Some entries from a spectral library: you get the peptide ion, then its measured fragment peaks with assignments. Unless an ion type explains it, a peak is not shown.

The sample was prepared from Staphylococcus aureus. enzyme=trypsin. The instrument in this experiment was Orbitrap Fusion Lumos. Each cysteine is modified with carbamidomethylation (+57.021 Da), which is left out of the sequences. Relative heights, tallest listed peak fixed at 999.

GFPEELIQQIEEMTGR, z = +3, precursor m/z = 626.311
120.080	98	imm(F)
175.121	32	y(1)
177.102	174	a(2)
199.108	43	int PE-CO
227.102	119	int PE
232.142	39	y(2)
259.093	41	int EE
316.165	38	y(3)-NH3
333.188	104	y(3)
356.144	237	int PEE
464.230	171	y(4)
469.229	351	int PEEL
537.255	68	y(9)-H2O(2+)
582.311	203	int PEELI
593.272	317	y(5)
704.306	102	y(6)-H2O
710.375	80	int PEELIQ
722.313	999	y(6)
835.398	309	y(7)
945.446	69	y(8)-H2O
946.431	60	y(8)-NH3
963.457	229	y(8)
1074.485	63	y(9)-NH3
1091.514	115	y(9)
1204.595	96	y(10)
Certainty: 99%